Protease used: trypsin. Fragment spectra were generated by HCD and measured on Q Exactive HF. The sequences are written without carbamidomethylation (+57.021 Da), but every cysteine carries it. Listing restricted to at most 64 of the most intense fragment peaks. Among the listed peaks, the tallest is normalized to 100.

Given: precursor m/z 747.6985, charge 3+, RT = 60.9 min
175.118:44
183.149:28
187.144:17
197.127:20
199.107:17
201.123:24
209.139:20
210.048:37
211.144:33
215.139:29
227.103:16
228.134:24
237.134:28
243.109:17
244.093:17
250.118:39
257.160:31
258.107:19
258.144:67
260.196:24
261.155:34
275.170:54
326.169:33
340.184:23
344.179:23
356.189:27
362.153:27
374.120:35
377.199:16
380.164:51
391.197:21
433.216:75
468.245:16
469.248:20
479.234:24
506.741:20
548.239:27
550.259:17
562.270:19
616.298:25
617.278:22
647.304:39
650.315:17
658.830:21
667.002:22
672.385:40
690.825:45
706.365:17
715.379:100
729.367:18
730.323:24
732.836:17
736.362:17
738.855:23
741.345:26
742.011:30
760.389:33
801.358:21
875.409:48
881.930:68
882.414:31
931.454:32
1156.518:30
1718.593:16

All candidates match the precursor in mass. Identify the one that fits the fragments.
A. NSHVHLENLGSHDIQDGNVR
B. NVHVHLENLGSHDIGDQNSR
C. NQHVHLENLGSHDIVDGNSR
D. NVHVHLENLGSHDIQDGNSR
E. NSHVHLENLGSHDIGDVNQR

C; NQHVHLENLGSHDIVDGNSR. The b and y ions that match come to 2 for A, 1 for B, 17 for C, 3 for D and 2 for E.

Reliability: 99%
Annotation: 175.12 y1, 243.11 b2, 258.14 int LGS, 356.19 b6-H2O++, 362.15 b3-H2O, 380.16 b3, 433.22 y4, 479.23 b4, 506.74 y9++, 548.24 y5, 550.26 y10++, 616.30 b5, 647.30 y6, 729.37 b6, 732.84 b13-NH3++, 741.35 b13++, 742.01 parent-NH3+++, 760.39 y7, 875.41 y8, 881.93 y16++, 931.45 y17++, 1156.52 y11